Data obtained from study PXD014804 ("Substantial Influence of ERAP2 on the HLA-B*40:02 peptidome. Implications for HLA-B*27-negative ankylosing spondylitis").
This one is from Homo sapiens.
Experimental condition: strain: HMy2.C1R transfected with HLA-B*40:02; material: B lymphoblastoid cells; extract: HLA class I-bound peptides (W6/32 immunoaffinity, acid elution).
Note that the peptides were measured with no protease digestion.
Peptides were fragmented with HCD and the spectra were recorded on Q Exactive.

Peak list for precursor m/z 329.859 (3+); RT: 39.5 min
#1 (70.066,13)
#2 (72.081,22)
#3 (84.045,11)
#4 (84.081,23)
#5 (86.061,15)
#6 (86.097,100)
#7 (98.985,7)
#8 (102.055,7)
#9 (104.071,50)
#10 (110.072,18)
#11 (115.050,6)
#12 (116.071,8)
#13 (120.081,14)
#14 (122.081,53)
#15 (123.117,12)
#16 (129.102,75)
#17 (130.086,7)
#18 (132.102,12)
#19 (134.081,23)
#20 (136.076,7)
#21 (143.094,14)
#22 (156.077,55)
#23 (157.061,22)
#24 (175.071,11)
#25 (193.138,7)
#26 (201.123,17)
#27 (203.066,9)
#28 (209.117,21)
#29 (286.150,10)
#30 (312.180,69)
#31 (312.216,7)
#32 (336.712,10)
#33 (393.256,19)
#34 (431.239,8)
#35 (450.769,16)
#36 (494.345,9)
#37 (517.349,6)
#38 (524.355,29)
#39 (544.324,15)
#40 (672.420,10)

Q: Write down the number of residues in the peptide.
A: Number of residues: 8.

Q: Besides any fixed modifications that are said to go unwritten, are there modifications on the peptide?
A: No, none to report.

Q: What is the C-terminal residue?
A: That is histidine (H).

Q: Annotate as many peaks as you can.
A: 156.077 is y1, 431.239 is y3, 544.324 is y4, 672.420 is y5, 336.712 is y5²⁺, 393.256 is y6²⁺, 450.769 is y7²⁺, 203.066 is b2, 175.071 is a2, 517.349 is int KLFK, 84.081 is imm(K-NH3), 86.097 is imm(L/I), 110.072 is imm(H), 120.081 is imm(F)

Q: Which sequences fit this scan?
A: SDIKLFKH (0.99)

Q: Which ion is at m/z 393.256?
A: The peak at m/z 393.256 is y6²⁺: the last 6 residues (IKLFKH), charge 2+.

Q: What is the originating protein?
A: Serine palmitoyltransferase 1 (SPTLC1, O15269), residues 204 to 211.

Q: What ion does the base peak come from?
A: For m/z 86.097, the assignment is imm(L/I): the immonium ion of leucine or isoleucine.